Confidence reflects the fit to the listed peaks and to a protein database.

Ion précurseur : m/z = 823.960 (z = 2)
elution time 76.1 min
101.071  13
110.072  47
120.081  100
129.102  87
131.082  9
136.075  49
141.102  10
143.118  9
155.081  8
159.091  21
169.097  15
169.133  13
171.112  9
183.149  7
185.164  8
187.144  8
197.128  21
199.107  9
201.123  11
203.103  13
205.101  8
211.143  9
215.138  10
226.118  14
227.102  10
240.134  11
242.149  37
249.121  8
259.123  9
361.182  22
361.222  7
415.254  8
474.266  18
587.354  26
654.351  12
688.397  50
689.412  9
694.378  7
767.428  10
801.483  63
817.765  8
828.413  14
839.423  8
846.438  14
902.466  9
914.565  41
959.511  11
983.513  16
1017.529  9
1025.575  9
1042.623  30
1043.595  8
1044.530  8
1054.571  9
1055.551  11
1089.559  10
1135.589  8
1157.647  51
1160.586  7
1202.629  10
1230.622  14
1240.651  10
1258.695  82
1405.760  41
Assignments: 361.182 y3, 474.266 y4, 587.354 y5, 688.397 y6, 801.483 y7, 914.565 y8, 1042.623 y9, 1157.647 y10, 1258.695 y11, 1405.760 y12, 242.149 b3, 846.438 b8, 959.511 b9, 694.378 y12-18^2+, 828.413 b8-18, 101.071 a2, 143.118 internal GI-28, 171.112 internal GI, 187.144 internal LT-28, 197.128 internal LT-18, 215.138 internal LT, 249.121 internal FT, 120.081 immonium F
Candidate peptides:
1) AGIFTDQLLTLLRGE: 99%
Mods: none
Share of listed intensity explained: 55%
Backbone bonds with an ion: 10 of 14
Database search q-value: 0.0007
Source protein: Apolipoprotein C-II (Apoc2, Q05020)
Position in protein: 83-97
Species: Mus musculus
Observed mass: 1645.905 Da
Order not fixed by the main ion series: A1-I3, R13-E15

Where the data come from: The biological material was derived from Mus musculus. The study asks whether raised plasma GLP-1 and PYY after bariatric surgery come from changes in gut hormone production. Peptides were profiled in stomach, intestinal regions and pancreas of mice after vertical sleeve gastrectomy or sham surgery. Experimental condition: extract: 80% acetonitrile supernatant, HLB solid phase extraction, reduced and alkylated peptides. The peptides were not produced by a protease digestion step. Which instrument? Q Exactive.